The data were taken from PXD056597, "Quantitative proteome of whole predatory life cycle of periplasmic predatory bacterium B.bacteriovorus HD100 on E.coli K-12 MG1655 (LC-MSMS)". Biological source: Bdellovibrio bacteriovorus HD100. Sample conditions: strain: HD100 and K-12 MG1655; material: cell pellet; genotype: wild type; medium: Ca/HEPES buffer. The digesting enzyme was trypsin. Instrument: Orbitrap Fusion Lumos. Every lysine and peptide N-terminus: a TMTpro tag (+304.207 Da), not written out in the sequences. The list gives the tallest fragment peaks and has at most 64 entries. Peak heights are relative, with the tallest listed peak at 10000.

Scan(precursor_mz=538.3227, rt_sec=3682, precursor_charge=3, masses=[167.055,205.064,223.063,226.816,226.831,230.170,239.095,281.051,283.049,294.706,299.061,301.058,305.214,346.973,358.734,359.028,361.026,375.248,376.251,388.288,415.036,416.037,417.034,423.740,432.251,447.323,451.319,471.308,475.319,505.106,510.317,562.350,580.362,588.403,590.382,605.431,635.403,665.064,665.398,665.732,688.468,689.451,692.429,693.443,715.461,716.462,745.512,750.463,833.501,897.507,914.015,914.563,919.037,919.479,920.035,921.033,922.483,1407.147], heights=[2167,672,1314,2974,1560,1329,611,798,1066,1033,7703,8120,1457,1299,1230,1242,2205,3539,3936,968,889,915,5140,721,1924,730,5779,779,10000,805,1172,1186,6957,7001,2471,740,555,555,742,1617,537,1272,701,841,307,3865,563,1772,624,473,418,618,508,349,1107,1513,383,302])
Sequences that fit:
* AVLQM[+15.9949]GLEK (confidence 99%)
Modifications: oxidation on M5
Chemical formula: C59[13C]14H127N13[15N]4O20S
Calculated mass: 1611.9515 Da
Bond coverage: 8 of 8
Species: Bdellovibrio bacteriovorus
Neutral mass: 1611.946 Da
What each peak is:
intact tag 305.214
b1 376.251
a2 447.323
y1 451.319
b2 475.319
y2-H2O 562.350
y2 580.362
b3 588.403
a4 688.468
y3 693.443
b4 716.462
y4 750.463
y5-CH4SO 833.501
y5 897.507